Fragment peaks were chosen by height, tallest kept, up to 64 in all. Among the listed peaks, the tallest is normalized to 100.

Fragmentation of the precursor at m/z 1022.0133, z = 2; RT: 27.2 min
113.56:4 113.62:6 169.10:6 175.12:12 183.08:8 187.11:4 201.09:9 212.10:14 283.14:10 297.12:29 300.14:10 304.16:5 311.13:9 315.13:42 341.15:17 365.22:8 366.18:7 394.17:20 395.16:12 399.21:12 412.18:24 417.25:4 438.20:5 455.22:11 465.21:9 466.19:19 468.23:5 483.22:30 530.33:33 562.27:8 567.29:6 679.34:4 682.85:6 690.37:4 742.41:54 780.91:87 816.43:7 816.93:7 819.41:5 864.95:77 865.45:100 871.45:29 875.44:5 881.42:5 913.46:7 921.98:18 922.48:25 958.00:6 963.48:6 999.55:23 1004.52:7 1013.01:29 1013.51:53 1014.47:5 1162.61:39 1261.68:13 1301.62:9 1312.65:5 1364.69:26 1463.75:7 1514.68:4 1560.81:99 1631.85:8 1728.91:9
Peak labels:
ion	m/z
y1 +R	175.12
y2 +E	304.16
y3 +I	417.25
y4 +L	530.33
y6 +PD	742.41
y7 +E	871.45
y8 +K	999.55
y9 +Y	1162.61
y10 +V	1261.68
y11 +C	1364.69
y11++	682.85
y12 +V	1463.75
y13 +P	1560.81
y13++	780.91
y14 +A	1631.85
y14++	816.43
y15 +P	1728.91
y15++	864.95
y16++ +N	921.98
b2 +EA	201.09
b3 +N	315.13
b4 +P	412.18
b5 +A	483.22
b7 +PV	679.34
b9 +CV	881.42
b12 +YKE	1301.62
y16-NH3++	913.46
b2-H2O	183.08
b3-H2O	297.12
b4-H2O	394.17
b4-NH3	395.16
b5-H2O	465.21
b5-NH3	466.19
a5	455.22
parent-H2O++	1013.01
parent-NH3++	1013.51
PA internal	169.10
NP internal	212.10
ANP internal	283.14
PVC internal	300.14
PAPV internal	365.22
PVCV internal	399.21
PAPVC internal	468.23
PVCVY internal	562.27
PAPVCV internal	567.29
PVCVYK internal	690.37
y14++ M+1	816.93
y15++ M+1	865.45
y16++ M+1	922.48
Possible peptides:
- EANPAPVCVYKEPDLIER (confidence 99%)
Elemental formula: C90H143N23O29S; Matched intensity: 92%; Bonds covered: 15 of 17; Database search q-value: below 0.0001; Taxon: Akkermansia muciniphila; Neutral mass: 2042.012 Da

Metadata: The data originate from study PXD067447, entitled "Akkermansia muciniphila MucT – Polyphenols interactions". Species of origin: Akkermansia muciniphila ATCC BAA-835. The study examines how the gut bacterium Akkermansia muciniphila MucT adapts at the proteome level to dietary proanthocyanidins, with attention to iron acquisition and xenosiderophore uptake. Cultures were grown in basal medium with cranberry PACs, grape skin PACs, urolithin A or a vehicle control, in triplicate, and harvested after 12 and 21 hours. Experimental condition: strain: MucT (ATCC BAA-835); material: cells; medium: basal medium; treatment: vehicle control; time: 21 h. For digestion, trypsin was used. Mass spectrometer: Orbitrap Exploris 480. Fragmentation method: HCD.